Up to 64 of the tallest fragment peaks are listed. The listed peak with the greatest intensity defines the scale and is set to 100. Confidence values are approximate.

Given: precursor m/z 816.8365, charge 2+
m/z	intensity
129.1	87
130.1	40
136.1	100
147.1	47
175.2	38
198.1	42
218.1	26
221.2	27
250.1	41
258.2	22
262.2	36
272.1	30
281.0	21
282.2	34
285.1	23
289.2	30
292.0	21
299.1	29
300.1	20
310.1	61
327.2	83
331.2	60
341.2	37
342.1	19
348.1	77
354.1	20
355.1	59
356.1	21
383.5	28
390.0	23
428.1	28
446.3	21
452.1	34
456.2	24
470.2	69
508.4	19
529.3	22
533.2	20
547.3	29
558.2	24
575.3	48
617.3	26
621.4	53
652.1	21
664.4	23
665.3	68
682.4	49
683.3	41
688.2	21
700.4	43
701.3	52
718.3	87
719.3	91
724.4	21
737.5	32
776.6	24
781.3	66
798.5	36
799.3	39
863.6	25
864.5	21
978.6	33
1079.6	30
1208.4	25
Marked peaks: y1 147.1 | y2 218.1 | y3 289.2 | y5 547.3 | y7 776.6 | y8 863.6 | y9 978.6 | y10 1079.6 | y11 1208.4 | y1-H2O 129.1 | y5-H2O 529.3 | y13-H2O^2 724.4 | b2-H3PO4 198.1 | b3-H3PO4 327.2 | b4-H3PO4 456.2
Top candidate: S[Phospho]QEETDSTKEEAAK (firm)
Modifications: phosphorylation on S1 | Elemental formula: C61H102N17O33P | Theoretical neutral mass: 1631.6564 Da | Mass error: +1.3 ppm | Source protein: Secretogranin-3 (Scg3, P47867) | Position in protein: 365-378 | Protein's organism: Mus musculus | Measured neutral mass: 1631.658 Da

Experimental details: The material is from Mus musculus. These spectra were measured on Orbitrap Fusion Lumos. The fragment scans are low resolution (about ±0.5 m/z).